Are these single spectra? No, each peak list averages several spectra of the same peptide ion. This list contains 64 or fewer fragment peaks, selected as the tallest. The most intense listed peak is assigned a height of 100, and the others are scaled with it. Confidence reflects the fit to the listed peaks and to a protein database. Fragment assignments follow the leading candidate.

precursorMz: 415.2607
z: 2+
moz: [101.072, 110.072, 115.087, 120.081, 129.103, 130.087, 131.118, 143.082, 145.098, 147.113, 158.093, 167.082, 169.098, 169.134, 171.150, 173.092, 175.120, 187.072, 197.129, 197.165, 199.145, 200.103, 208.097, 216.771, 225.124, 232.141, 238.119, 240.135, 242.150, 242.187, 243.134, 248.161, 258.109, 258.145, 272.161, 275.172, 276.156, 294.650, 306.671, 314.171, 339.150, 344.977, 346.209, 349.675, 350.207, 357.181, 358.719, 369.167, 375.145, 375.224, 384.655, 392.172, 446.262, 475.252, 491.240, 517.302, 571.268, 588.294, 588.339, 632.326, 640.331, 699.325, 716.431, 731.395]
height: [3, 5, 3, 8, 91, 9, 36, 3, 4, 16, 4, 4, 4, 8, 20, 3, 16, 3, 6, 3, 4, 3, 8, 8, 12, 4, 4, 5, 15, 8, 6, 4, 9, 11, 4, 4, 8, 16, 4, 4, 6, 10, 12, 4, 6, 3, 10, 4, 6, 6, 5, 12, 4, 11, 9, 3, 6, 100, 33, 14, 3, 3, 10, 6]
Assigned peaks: 129.103 -> y1-H2O | 588.339 -> y5 | 147.113 -> y1 | 346.209 -> y3 | 475.252 -> y4 | 258.145 -> y2-NH3 | 358.719 -> y6^2 | 716.431 -> y6 | 130.087 -> y1-NH3 | 242.187 -> b2 | 350.207 -> y6-NH3^2 | 275.172 -> y2 | 101.072 -> Imm-Q
Top hit: LKIEAQK (99%)
Molecular formula: C37H68N10O11
Monoisotopic mass: 828.5069 Da
Intensity explained: 33%
Stretches of unproven order: none

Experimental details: Origin (species): Escherichia coli. Tandem mass spectra were obtained by HCD.